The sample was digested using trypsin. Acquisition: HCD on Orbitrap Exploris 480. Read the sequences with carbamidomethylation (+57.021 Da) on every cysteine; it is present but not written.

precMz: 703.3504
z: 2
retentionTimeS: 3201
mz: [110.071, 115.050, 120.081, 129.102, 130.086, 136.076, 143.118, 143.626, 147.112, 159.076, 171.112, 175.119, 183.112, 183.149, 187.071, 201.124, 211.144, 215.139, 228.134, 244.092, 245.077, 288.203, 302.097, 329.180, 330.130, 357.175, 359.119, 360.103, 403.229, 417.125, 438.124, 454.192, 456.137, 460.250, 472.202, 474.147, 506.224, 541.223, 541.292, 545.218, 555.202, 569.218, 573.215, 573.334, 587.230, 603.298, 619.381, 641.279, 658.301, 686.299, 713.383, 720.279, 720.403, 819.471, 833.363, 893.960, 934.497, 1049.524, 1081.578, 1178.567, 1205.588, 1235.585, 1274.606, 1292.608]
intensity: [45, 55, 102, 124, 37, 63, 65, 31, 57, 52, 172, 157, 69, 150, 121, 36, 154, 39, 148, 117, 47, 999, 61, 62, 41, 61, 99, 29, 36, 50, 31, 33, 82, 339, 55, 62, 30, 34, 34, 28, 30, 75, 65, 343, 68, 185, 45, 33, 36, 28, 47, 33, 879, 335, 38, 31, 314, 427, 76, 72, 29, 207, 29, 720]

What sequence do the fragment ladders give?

Taking the precursor at m/z 703.3504 with its charge of 2+, we get a neutral mass of 1404.686 Da.

The y series is read from the C-terminus and starts from water plus a proton (19.018):
y1 175.119: +156.101 = R
y2 288.203: +113.084 = L/I
y3 403.229: +115.026 = D
y4 460.250: +57.021 = G
y5 573.334: +113.084 = L/I
y6 720.403: +147.069 = F
y7 819.471: +99.068 = V
y8 934.497: +115.026 = D
y9 1049.524: +115.027 = D
y10 1178.567: +129.043 = E
y11 1235.585: +57.018 = G
y12 1292.608: +57.023 = G
Between the last y ion and the whole peptide (MH+): 113.09 = L/I

From the N-terminus, the b series, with one proton (1.007) as its origin:
b2 171.112: +170.105 = a gap consistent with A + V, or G + L/I
b3 228.134: +57.022 = G
b4 357.175: +129.041 = E
b5 472.202: +115.027 = D
b6 587.230: +115.028 = D
b7 686.299: +99.069 = V
b8 833.363: +147.064 = F

The spectrum matches IGGEDDVFIGDIR, whose calculated mass is 1404.689 Da. The mass differences alone cannot distinguish L from I.

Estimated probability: 0.99
Peak identities:
* 175.119 = y1
* 288.203 = y2
* 403.229 = y3
* 460.250 = y4
* 573.334 = y5
* 720.403 = y6
* 819.471 = y7
* 934.497 = y8
* 1049.524 = y9
* 1178.567 = y10
* 1235.585 = y11
* 1292.608 = y12
* 171.112 = b2
* 228.134 = b3
* 357.175 = b4
* 472.202 = b5
* 587.230 = b6
* 686.299 = b7
* 833.363 = b8
* 1274.606 = y12-H2O
* 454.192 = b5-H2O
* 569.218 = b6-H2O
* 143.118 = a2
* 329.180 = a4
* 658.301 = a7
* 115.050 = internal-GG
* 159.076 = internal-GE-CO
* 187.071 = internal-GE
* 244.092 = internal-GGE
* 245.077 = internal-ED
* 302.097 = internal-GED
* 330.130 = internal-DDV
* 359.119 = internal-GGED
* 360.103 = internal-EDD
* 417.125 = internal-GEDD
* 120.081 = Imm-F